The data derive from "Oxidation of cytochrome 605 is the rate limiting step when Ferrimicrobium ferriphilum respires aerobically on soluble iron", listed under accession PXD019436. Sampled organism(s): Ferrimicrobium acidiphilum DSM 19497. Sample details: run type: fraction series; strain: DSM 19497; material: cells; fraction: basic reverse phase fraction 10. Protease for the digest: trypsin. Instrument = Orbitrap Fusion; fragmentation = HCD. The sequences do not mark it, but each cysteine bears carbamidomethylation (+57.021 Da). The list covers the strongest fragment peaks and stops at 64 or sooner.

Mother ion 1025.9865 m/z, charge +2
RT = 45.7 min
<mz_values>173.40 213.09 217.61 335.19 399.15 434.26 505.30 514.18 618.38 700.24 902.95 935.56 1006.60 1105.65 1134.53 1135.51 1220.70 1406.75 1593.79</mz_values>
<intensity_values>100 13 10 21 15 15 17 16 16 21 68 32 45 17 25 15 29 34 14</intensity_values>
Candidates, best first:
1. MDPDGEDADVAGFLLAVSTK 99%
Modified residues: none | Chemical formula: C88H139N21O33S | Precursor mass error: +1.0 ppm | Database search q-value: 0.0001 | Source protein: Ribosomal RNA small subunit methyltransferase H (rsmH, A0A0D8FU39) | Residues the ladder does not order: M1-D2, P3-E6, D7-A8, G12-L14, S18-K20
Assigned peaks: 213.09 [int(DP)]; 335.19 [y3]; 399.15 [int(PDGE)]; 434.26 [y4]; 505.30 [y5]; 514.18 [int(PDGED)]; 618.38 [y6]; 902.95 [y18²⁺]; 935.56 [y9]; 1006.60 [y10]; 1105.65 [y11]; 1220.70 [y12]; 1406.75 [y14]